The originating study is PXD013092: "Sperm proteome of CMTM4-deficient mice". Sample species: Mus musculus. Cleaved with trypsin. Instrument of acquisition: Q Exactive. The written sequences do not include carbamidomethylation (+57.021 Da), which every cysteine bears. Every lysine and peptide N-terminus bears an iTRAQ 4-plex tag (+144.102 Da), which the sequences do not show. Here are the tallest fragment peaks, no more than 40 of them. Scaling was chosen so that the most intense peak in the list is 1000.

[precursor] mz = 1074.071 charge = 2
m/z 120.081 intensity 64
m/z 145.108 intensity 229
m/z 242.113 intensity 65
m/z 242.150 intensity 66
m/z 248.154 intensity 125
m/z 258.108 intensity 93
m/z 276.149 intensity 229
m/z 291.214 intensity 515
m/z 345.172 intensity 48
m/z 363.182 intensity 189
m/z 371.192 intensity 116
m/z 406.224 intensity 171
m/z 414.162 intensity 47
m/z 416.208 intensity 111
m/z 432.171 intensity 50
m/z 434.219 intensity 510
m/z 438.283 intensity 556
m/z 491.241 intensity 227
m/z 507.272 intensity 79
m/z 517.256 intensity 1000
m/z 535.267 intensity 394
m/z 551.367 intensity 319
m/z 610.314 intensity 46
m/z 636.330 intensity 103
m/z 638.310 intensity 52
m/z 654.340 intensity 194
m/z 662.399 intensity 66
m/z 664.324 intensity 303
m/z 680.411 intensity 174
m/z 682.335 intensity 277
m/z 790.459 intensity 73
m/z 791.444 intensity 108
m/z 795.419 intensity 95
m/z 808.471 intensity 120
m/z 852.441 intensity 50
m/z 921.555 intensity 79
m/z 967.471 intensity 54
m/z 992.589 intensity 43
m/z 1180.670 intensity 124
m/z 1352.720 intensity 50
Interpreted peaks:
  517.256 b4-H2O
  438.283 y2
  291.214 y1
  434.219 b3
  535.267 b4
  551.367 y3
  664.324 b5-H2O
  682.335 b5
  145.108 whole tag
  276.149 b1
  654.340 a5
  363.182 b2
  680.411 y4
  406.224 a3
  248.154 a1
  1180.670 y9
  808.471 y5
  371.192 internal IQE
  416.208 b3-H2O
  791.444 y5-NH3
  795.419 b6
  258.108 internal QE
  507.272 a4
  921.555 y6
  790.459 y5-H2O
  242.150 internal IQ
  662.399 y4-H2O
  120.081 Imm-F
  967.471 b8
  1352.720 y11
  852.441 b7
  345.172 b2-H2O
  992.589 y7
Sequence: MSATFIGN[Deamidated]STAIQELFK
Confidence in the match: very strong
Alternatives: none close
Mods: deamidation on N8; Calculated mass: 2146.1224 Da; Share of listed intensity explained: 92%; Bonds covered: 15 of 16; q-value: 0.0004; Measured neutral mass: 2146.127 Da; Order not fixed by the main ion series: S9-T10